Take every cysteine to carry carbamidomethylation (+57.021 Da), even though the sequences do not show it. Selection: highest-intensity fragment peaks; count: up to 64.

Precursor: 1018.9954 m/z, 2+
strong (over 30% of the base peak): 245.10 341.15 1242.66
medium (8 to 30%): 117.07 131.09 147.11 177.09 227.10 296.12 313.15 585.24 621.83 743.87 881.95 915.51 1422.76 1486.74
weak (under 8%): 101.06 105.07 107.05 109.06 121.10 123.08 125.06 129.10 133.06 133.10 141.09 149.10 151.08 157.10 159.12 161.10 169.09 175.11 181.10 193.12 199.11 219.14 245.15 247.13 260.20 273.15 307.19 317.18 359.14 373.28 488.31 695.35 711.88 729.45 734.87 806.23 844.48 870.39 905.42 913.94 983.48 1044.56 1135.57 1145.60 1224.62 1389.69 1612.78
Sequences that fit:
- [Gln->pyro-Glu]-QVPENPM[Oxidation]PTEADIQDILK: 0.99
Molecular formula: C88H141N21O32S | Calculated mass: 2035.9772 Da | Precursor error: -0.5 ppm | Share of listed intensity explained: 63% | Bond coverage: 13 of 17 | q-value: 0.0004 | Order taken from the database: Q1-V2, P3-N5, I13-Q14
What each peak is:
y1-H2O: 129.10
y1: 147.11
int PT: 199.11
int PE: 227.10
int PM[Oxidation]: 245.10
y2: 260.20
int PEN: 341.15
int NPM[Oxidation]: 359.14
y3: 373.28
y4: 488.31
int PENPM[Oxidation]: 585.24
y11^2+: 621.83
y12^2+: 695.35
y13-CH4SO^2+: 711.88
y6: 729.45
y13-H2O^2+: 734.87
y13^2+: 743.87
y7: 844.48
y16-CH4SO^2+: 881.95
y16-NH3^2+: 905.42
y16^2+: 913.94
y8: 915.51
y9: 1044.56
y10: 1145.60
y11: 1242.66
y12: 1389.69
y13: 1486.74

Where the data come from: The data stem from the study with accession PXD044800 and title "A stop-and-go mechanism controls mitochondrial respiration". Source species: Saccharomyces cerevisiae. Mitochondria solubilised in digitonin for blue-native PAGE slices, or in Laemmli buffer for SDS-PAGE sections; in-gel tryptic digestion; nano-LC C18 reversed phase; Orbitrap Exploris 480, positive mode, data-dependent HCD MS/MS, label-free. Sample details: material: mitochondria. Peptides were produced with trypsin as the protease. The spectra were recorded on Orbitrap Exploris 480.